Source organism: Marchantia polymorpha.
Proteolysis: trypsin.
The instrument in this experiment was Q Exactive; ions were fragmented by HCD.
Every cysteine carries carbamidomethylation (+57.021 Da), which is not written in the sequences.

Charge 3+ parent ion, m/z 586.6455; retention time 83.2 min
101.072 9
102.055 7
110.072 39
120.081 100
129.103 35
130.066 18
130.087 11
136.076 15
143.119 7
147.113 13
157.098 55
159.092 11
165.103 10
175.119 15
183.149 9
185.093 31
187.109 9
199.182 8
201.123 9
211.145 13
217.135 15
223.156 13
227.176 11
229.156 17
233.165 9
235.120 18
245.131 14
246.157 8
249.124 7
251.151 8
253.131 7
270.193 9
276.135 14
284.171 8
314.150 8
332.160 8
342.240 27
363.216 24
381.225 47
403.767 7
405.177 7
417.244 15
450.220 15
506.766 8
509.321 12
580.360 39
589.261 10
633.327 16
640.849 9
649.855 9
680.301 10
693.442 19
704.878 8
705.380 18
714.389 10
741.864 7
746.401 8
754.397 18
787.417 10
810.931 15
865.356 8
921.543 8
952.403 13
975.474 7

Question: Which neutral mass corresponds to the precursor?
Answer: Evaluating 3 × (m/z − 1.00728) gives 1756.915 Da.

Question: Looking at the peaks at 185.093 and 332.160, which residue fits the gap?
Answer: That is a gap of 147.067, so it matches phenylalanine (F) (residue mass 147.068).

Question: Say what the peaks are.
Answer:
immonium Q	101.072
immonium E	102.055
immonium H	110.072
immonium F	120.081
y1-18	129.103
y1-17	130.087
y1	147.113
a2	157.098
b2	185.093
internal-LL-28	199.182
internal-PF-28	217.135
internal-LL	227.176
internal-PH	235.120
internal-PF	245.131
internal-FT	249.124
internal-FQ	276.135
y2	284.171
b3-18	314.150
b3	332.160
y3-18	363.216
y3	381.225
y7^2	403.767
internal-FQE	405.177
y4	509.321
y5	580.360
b5	589.261
y11-18^2	640.849
y11^2	649.855
y6	693.442
y12-18^2	704.878
y12-17^2	705.380
y13^2	787.417
y8	921.543
b8	952.403

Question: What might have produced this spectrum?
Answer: SPFQEFTDLLAKPHK (99%)

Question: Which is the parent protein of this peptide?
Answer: Small ribosomal subunit protein uS5 (AXG93_1217s1100, A0A176VST8), residues 253 to 267.